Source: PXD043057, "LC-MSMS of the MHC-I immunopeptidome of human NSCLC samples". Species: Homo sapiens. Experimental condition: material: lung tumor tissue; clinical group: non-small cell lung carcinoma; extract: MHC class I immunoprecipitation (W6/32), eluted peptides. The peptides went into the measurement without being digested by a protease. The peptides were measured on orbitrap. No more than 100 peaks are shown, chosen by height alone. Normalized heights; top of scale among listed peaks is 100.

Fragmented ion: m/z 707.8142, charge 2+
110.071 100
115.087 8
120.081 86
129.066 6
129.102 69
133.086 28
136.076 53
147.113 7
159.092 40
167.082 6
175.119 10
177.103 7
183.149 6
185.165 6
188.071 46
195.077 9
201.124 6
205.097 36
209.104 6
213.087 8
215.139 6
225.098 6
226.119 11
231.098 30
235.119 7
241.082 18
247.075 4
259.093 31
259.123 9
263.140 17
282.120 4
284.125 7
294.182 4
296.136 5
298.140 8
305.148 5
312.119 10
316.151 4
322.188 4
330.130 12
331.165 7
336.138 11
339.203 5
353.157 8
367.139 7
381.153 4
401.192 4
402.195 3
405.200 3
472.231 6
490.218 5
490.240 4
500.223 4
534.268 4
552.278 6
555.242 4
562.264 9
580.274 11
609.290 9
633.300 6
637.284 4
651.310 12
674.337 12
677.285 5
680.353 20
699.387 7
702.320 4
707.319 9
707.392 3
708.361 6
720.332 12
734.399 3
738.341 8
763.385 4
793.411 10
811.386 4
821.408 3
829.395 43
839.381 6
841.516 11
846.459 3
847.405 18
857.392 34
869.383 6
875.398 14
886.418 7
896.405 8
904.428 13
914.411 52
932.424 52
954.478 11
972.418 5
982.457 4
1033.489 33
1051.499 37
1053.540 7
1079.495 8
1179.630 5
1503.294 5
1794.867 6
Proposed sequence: EEALHASHGFMW (prob. 0.99)
Mods: none
Precursor mass error: +0.2 ppm
Share of listed intensity explained: 51%
Bond coverage: 10 of 11
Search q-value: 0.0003
Protein: NADH dehydrogenase [ubiquinone] 1 alpha subcomplex subunit 13 (NDUFA13, Q9P0J0)
Organism: Homo sapiens
Annotation:
ion	m/z
y1	205.097
y2	336.138
y5	677.285
y8	972.418
b2	259.093
b3	330.130
b5	580.274
b6	651.310
b7	738.341
b8	875.398
b9	932.424
b10	1079.495
b2-H2O	241.082
b3-H2O	312.119
b5-H2O	562.264
b6-H2O	633.300
b7-H2O	720.332
b8-H2O	857.392
b9-H2O	914.411
a2	231.098
a5	552.278
a8	847.405
a9	904.428
a10	1051.499
int(HA)	209.104
int(SH)	225.098
int(SHG)	282.120
int(HAS)	296.136
int(ALH)	322.188
int(ASHG)	353.157
H immonium	110.071
F immonium	120.081
W immonium	159.092